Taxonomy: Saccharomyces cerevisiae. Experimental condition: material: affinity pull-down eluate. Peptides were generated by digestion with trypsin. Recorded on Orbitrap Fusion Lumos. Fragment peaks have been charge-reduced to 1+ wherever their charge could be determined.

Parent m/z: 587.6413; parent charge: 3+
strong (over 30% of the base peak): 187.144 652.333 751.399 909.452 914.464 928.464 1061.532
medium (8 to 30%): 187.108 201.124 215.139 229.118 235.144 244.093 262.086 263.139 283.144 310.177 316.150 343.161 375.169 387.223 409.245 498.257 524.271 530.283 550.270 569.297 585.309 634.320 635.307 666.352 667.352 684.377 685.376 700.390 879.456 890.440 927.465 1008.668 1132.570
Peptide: TLLSDVAFYVQDVYK
Confidence: almost certain
Modifications: none
Calculated monoisotopic mass: 1759.9033 Da
Precursor mass error: -0.7 ppm
Cleavages seen: 10 of 14
Source protein: DNA-directed RNA polymerase III subunit RPC1 (RPO31, P04051)
Residues: 1164-1178
Precursor neutral mass: 1759.902 Da
Order not fixed by the main ion series: T1-L2, L3-D5, Y14-K15
Peak annotations:
187.144,a2
201.124,internal-LS
215.139,b2
235.144,internal-YV-CO
244.093,internal-QD
263.139,internal-YV
310.177,y2
316.150,internal-LSD
343.161,internal-VQD
409.245,y3
524.271,y4
530.283,b5
634.320,y5-H2O
635.307,y5-NH3
652.333,y5
700.390,b7
751.399,y6
914.464,y7
1061.532,y8
1132.570,y9